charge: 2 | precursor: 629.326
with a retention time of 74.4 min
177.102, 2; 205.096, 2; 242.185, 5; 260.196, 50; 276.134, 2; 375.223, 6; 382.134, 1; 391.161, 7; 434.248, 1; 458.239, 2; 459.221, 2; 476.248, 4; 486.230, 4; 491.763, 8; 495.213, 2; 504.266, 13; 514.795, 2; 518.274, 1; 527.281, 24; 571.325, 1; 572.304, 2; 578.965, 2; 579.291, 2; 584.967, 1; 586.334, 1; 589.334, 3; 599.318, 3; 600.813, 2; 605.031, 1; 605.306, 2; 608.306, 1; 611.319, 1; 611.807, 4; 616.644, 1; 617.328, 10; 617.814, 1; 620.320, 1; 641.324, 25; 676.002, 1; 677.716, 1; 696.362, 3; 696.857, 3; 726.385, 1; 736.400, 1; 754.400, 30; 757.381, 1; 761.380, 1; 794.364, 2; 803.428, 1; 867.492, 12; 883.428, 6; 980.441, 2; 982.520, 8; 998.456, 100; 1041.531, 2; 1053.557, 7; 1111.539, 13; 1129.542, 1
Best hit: GFADLLHEDLK (confidence 99%)
Modified residues: none
Explained intensity: 79%
Bonds covered: 9 of 10
Precursor neutral mass: 1256.637 Da
Peak annotations:
177.102, 2 <a2+>; 205.096, 2 <b2+>; 242.185, 5 <y2-H2O+>; 260.196, 50 <y2+>; 276.134, 2 <b3+>; 375.223, 6 <y3+>; 382.134, 1 <HED internal>; 391.161, 7 <b4+>; 434.248, 1 <y7++>; 458.239, 2 <unassigned>; 459.221, 2 <unassigned>; 476.248, 4 <unassigned>; 486.230, 4 <b5-H2O+>; 491.763, 8 <y8++>; 495.213, 2 <unassigned>; 504.266, 13 <y4+>; 514.795, 2 <unassigned>; 518.274, 1 <y9-H2O++>; 527.281, 24 <y9++>; 571.325, 1 <unassigned>; 572.304, 2 <unassigned>; 578.965, 2 <unassigned>; 579.291, 2 <unassigned>; 584.967, 1 <unassigned>; 586.334, 1 <unassigned>; 589.334, 3 <a6+>; 599.318, 3 <b6-H2O+>; 600.813, 2 <y10++>; 605.031, 1 <unassigned>; 605.306, 2 <unassigned>; 608.306, 1 <unassigned>; 611.319, 1 <unassigned>; 611.807, 4 <unassigned>; 616.644, 1 <unassigned>; 617.328, 10 <b6+>; 617.814, 1 <unassigned>; 620.320, 1 <precursor-H2O++>; 641.324, 25 <y5+>; 676.002, 1 <unassigned>; 677.716, 1 <unassigned>; 696.362, 3 <unassigned>; 696.857, 3 <unassigned>; 726.385, 1 <unassigned>; 736.400, 1 <y6-H2O+>; 754.400, 30 <unassigned>; 757.381, 1 <unassigned>; 761.380, 1 <unassigned>; 794.364, 2 <unassigned>; 803.428, 1 <unassigned>; 867.492, 12 <y7+>; 883.428, 6 <b8+>; 980.441, 2 <b9-H2O+>; 982.520, 8 <y8+>; 998.456, 100 <b9+>; 1041.531, 2 <unassigned>; 1053.557, 7 <y9+>; 1111.539, 13 <b10+>; 1129.542, 1 <unassigned>

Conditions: Proteins were subjected to digestion with trypsin. Peptides were fragmented with CID and the spectra were recorded on LTQ Orbitrap Velos.